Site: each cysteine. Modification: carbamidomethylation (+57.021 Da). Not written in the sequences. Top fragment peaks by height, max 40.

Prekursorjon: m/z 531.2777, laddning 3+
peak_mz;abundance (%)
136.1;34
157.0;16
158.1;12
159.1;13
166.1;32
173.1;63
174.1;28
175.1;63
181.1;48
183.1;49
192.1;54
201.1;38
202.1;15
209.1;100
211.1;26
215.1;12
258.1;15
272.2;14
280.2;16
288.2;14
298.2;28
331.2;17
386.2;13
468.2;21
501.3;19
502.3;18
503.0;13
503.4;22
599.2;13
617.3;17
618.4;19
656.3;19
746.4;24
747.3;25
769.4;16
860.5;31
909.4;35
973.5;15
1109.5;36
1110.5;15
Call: AHPLSLGM(+15.99)LGMHGVR
Match confidence: secure
Formula: C68H114N22O18S2
Precursor error: -0.6 ppm
Share of listed intensity explained: 33%
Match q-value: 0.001
Protein: Acetolactate synthase isozyme 1 large subunit (ilvB, P08142)
Organism: Escherichia coli
Neutral mass: 1590.811 Da
Stretches of unproven order: A1-H2, P3-L6, G7-M8, G13-V14
Fragment ions:
y1: 175.1
y3: 331.2
y3^2: 166.1
y4: 468.2
y5: 599.2
y6: 656.3
y7: 769.4
y9: 973.5
b2: 209.1
b3-H2O: 288.2
a2: 181.1

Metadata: The sample originates from Escherichia coli. The study compares the proteome of an ancestral methanol-dependent Escherichia coli strain (BW25113 ΔfrmA ΔtpiA expressing mdh, hps and phi) grown on methanol plus pyruvate with that of an evolved synthetic methylotroph grown on methanol alone. Five biological replicate cultures per strain were harvested at mid-exponential phase and analysed by label-free proteomics. Experimental condition: material: cells. enzyme=trypsin. Mass spectrometer used: Orbitrap Fusion Lumos. Fragment m/z values are accurate only to about 0.5.